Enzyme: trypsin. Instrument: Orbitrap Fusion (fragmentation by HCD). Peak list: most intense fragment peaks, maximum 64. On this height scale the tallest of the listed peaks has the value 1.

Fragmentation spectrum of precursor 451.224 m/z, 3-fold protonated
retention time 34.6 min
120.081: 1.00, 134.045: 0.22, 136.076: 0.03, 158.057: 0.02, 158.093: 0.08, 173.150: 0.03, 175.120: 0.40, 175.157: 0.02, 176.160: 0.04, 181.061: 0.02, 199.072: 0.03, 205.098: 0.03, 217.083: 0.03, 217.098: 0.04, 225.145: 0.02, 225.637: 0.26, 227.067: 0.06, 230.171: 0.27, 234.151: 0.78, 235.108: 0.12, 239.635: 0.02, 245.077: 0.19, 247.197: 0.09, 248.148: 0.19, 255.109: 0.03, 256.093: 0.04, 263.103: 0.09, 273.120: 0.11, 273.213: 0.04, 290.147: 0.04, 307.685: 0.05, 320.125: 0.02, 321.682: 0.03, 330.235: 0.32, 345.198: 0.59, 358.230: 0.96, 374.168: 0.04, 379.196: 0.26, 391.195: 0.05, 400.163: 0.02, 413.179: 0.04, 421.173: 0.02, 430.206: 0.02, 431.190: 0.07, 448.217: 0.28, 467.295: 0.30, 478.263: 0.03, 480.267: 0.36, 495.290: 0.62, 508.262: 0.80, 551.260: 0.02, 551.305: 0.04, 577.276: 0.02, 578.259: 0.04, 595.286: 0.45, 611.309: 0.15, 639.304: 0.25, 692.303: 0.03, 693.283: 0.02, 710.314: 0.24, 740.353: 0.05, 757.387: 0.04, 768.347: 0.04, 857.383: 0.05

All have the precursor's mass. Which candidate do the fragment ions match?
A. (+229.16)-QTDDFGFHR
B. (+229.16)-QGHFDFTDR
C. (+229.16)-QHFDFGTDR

Best fit: C
Count the b and y ions that match: 2 for A, 4 for B and 13 for C.

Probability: 99%
Matched peaks: y1 = 175.120, y2 = 290.147, y3 = 391.195, y4 = 448.217, y5 = 595.286, y6 = 710.314, y7 = 857.383, b1 = 358.230, b2 = 495.290, b2++ = 248.148, b3++ = 321.682, b4 = 757.387, b4++ = 379.196, y1-NH3 = 158.093, y2-NH3 = 273.120, y3-NH3 = 374.168, y4-H2O = 430.206, y4-NH3 = 431.190, y5-H2O = 577.276, y5-NH3 = 578.259, y6-H2O = 692.303, y6-NH3 = 693.283, b2-NH3 = 478.263, b2-NH3++ = 239.635, b4-NH3 = 740.353, a1 = 330.235, a2 = 467.295, int(TD-H2O) = 199.072, int(FG) = 205.098, int(TD) = 217.083, int(FD-CO) = 235.108, int(FD) = 263.103, int(DFG) = 320.125, int(HFD) = 400.163, int(DFGT) = 421.173, immonium F = 120.081, cleaved tag = 230.171